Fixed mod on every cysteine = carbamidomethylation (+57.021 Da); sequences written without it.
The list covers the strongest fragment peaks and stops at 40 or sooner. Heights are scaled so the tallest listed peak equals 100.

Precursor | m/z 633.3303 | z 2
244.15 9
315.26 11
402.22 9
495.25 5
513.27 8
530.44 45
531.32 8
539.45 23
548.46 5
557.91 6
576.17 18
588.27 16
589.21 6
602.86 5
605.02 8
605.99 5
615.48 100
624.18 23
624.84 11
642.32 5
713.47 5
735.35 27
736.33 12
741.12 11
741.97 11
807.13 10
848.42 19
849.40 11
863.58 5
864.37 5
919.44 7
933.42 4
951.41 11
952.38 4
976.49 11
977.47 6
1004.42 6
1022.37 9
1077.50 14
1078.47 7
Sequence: TSTGALFWSAPK, probability 0.99
Modified residues: none; Cleavages seen: 9 of 11; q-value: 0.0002; Measured neutral mass: 1264.646 Da; Order taken from the database: T1-S2, P11-K12
Fragment ions: {"y(10)-H2O²⁺": 530.44, "y(6)": 735.35, "y(10)²⁺": 539.45, "p-H2O²⁺": 624.18, "y(7)": 848.42, "y(5)": 588.27, "y(10)": 1077.50, "y(6) 13C": 736.33, "y(3)": 315.26, "y(7) 13C": 849.40, "b(9)": 951.41, "y(9)": 976.49, "y(4)": 402.22, "y(2)": 244.15, "b(10)": 1022.37, "b(6)-H2O": 513.27, "y(8)": 919.44, "y(10) 13C": 1078.47, "y(5) 13C": 589.21, "b(10)-H2O": 1004.42, "y(9) 13C": 977.47, "b(8)": 864.37, "b(9) 13C": 952.38, "b(9)-H2O": 933.42}

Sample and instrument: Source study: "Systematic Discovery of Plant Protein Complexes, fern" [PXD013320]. Sampled organism(s): Ceratopteris richardii. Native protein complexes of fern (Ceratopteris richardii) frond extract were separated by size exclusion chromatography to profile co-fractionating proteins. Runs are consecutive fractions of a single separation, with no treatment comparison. Sample conditions: run type: fraction series; material: frond extract; extract: native extract, size exclusion chromatography. Enzyme: trypsin. Measurements were performed with Orbitrap Fusion as the instrument. The fragment scans are low resolution (about ±0.5 m/z).